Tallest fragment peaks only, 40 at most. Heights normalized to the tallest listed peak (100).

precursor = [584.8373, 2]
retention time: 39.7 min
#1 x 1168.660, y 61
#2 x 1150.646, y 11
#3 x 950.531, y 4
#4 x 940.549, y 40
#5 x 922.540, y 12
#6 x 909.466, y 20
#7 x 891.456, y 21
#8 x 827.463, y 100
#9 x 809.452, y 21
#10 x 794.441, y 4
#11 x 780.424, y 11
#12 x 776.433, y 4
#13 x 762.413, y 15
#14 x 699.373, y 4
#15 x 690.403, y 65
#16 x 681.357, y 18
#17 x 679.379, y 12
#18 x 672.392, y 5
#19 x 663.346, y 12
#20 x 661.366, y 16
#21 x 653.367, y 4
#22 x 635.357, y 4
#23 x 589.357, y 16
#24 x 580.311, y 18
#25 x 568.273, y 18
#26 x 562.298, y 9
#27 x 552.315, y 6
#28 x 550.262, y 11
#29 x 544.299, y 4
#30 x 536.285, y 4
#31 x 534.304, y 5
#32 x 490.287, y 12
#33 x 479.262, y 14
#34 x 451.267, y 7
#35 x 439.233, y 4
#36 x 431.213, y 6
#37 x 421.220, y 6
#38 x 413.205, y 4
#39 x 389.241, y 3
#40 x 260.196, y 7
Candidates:
- DIIHTVTELK 99%
Formula: C52H89N13O17
Monoisotopic mass: 1167.6499 Da
Share of listed intensity explained: 81%
Cleavages seen: 7 of 9
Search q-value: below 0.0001
From protein: 4-hydroxyphenylpyruvate dioxygenase (hppD, A0A3M7THX7)
Protein positions: 271-280
Measured neutral mass: 1167.660 Da
Stretches of unproven order: D1-I2, L9-K10
Peaks accounted for: y2 = 260.196, y3 = 389.241, y4 = 490.287, y5 = 589.357, y6 = 690.403, y7 = 827.463, y8 = 940.549, b4 = 479.262, b5 = 580.311, b6 = 679.379, b7 = 780.424, b8 = 909.466, y6-H2O = 672.392, y7-H2O = 809.452, y8-H2O = 922.540, b5-H2O = 562.298, b6-H2O = 661.366, b7-H2O = 762.413, b8-H2O = 891.456, a4 = 451.267, a5 = 552.315, precursor = 1168.660, int(TVTE) = 431.213, int(HTVT) = 439.233

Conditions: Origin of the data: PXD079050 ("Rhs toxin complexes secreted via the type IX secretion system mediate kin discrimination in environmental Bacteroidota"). Sample: Chryseobacterium nematophagum. Recorded for this sample: material: culture supernatant (secreted proteins); time: overnight culture; extract: TCA precipitation. The digest was prepared with trypsin. Data were collected on timsTOF HT.